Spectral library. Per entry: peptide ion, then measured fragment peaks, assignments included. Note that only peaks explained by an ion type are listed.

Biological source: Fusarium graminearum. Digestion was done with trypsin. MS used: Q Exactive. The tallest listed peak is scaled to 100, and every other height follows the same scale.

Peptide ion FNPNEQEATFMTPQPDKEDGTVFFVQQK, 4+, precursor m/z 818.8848
226.119	67	internal PQ
245.094	22	b2-NH3+
257.125	11	internal QQ
257.161	12	y2-H2O+
258.146	19	y2-NH3+
262.119	51	b2+
275.172	23	y2+
295.145	12	internal FF
341.148	30	internal PNE
341.183	12	internal PDK
385.222	23	y3-H2O+
386.204	43	y3-NH3+
403.231	30	y3+
469.205	33	internal PNEQ
502.301	49	y4+
585.251	17	internal PDKED
598.249	29	internal PNEQE
602.255	12	b5+
669.285	19	internal PNEQEA
730.317	12	b6+
796.438	100	y6+
859.362	14	b7+
874.935	16	y15-NH3++
895.506	27	y7+
923.463	11	y16-NH3++
930.403	11	b8+
931.971	58	y16++
982.493	17	y17++
1013.433	27	b9-H2O+
1031.443	20	b9+
1048.013	13	y18++
1053.580	19	y9+
1168.593	18	y10+
1637.827	37	y14+
Conf.: very strong

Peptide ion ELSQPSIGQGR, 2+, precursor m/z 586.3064
84.045	8	imm E-H2O
86.097	18	imm L/I
101.072	19	imm Q
102.056	3	a1+
175.120	8	y1+
185.093	3	internal PS
198.087	6	internal SQ-H2O
215.140	31	a2+
216.099	14	internal SQ
225.124	10	b2-H2O+
232.142	3	y2+
243.134	12	b2+
311.173	6	internal LSQ-H2O
312.156	8	b3-H2O+
329.182	5	internal LSQ
357.699	12	y7++
412.724	6	y8-H2O++
417.222	18	y4+
440.215	4	b4-H2O+
530.307	5	y5+
617.341	8	y6+
696.379	3	y7-H2O+
697.371	3	y7-NH3+
714.391	100	y7+
825.424	5	y8-NH3+
842.448	4	y8+
912.458	2	y9-NH3+
929.477	21	y9+
Conf.: very strong

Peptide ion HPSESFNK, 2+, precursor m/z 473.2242
70.066	16	imm P
84.045	1	imm E-H2O
84.082	20	imm K-NH3
87.056	6	imm N
110.072	100	imm H
120.081	13	imm F
129.103	39	y1-H2O+
130.087	10	y1-NH3+
147.113	12	y1+
157.098	2	internal PS-CO
167.083	2	internal PS-H2O
185.093	2	internal PS
217.083	1	internal SE
235.120	39	b2+
243.146	2	y2-H2O+
244.130	3	y2-NH3+
261.156	7	y2+
296.125	2	internal PSE-H2O
314.135	3	internal PSE
401.166	4	internal PSES
404.695	7	y7++
408.227	3	y3+
433.179	3	b4-H2O+
464.222	12	prec-H2O++
495.260	6	y4+
520.219	6	b5-H2O+
538.225	3	b5+
548.235	2	internal PSESF
624.300	2	y5+
657.305	2	a6+
662.274	1	internal PSESFN
667.283	4	b6-H2O+
685.290	2	b6+
711.335	11	y6+
781.330	2	b7-H2O+
782.319	3	b7-NH3+
808.385	14	y7+
Conf.: very strong

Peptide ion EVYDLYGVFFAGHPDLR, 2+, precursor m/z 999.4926
175.119	12	y1+
201.124	36	a2+
211.108	7	b2-H2O+
221.092	4	internal YG
229.119	28	b2+
251.103	5	internal YD-CO
277.155	4	internal LY
279.098	31	internal YD
288.204	92	y2+
374.171	16	b3-H2O+
378.168	10	internal VYD
392.183	20	b3+
449.204	6	internal DLYG
483.257	5	y4-NH3+
489.197	25	b4-H2O+
500.285	38	y4+
507.210	38	b4+
592.300	10	a5+
602.284	5	b5-H2O+
620.295	16	b5+
637.343	12	y5+
694.364	27	y6+
765.405	33	y7+
822.371	6	b7-H2O+
840.379	7	b7+
912.472	43	y8+
1059.542	84	y9+
1158.616	19	y10+
1198.607	4	y11-NH3+
1215.631	100	y11+
1361.649	4	b12+
1378.695	74	y12+
1491.772	15	y13+
1498.698	4	b13+
1606.818	16	y14+
1710.787	4	b15+
Conf.: very strong